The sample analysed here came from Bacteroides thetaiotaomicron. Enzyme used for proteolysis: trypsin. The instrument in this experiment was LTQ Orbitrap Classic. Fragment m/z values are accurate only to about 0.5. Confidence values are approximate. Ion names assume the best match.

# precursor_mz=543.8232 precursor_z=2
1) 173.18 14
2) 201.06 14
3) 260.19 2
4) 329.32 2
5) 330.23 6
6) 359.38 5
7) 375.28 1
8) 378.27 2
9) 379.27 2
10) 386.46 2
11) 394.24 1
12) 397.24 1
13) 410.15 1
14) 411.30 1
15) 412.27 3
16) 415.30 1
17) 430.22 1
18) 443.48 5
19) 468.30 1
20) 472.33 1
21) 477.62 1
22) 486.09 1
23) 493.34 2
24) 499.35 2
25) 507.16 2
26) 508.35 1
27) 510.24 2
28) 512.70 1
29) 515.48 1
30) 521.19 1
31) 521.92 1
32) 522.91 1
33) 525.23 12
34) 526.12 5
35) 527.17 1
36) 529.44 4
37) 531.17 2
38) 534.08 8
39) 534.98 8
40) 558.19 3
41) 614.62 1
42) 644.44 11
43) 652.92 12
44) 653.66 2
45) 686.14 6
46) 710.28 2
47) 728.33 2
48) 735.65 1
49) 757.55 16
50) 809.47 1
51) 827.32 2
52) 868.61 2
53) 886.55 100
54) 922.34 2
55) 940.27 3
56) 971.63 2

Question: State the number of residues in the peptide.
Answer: 10 residues in total.

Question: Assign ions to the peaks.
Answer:
a2 173.18
b2 201.06
b3 330.23
y3 359.38
b4 443.48
y9++ 493.34
y5 529.44
p-H2O++ 534.98
b5 558.19
y6 644.44
b7 728.33
y7 757.55
b8 827.32
y8 886.55

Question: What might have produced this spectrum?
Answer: TVEIDGIVLK (prob. 99%)

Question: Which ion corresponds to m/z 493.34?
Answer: The peak at m/z 493.34 is y9++: the last 9 residues (VEIDGIVLK), charge 2+.

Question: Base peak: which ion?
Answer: The m/z 886.55 peak is y8, meaning the last 8 residues (EIDGIVLK), charge 1+.

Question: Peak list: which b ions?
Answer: b2, b3, b4, b5, b7 and b8.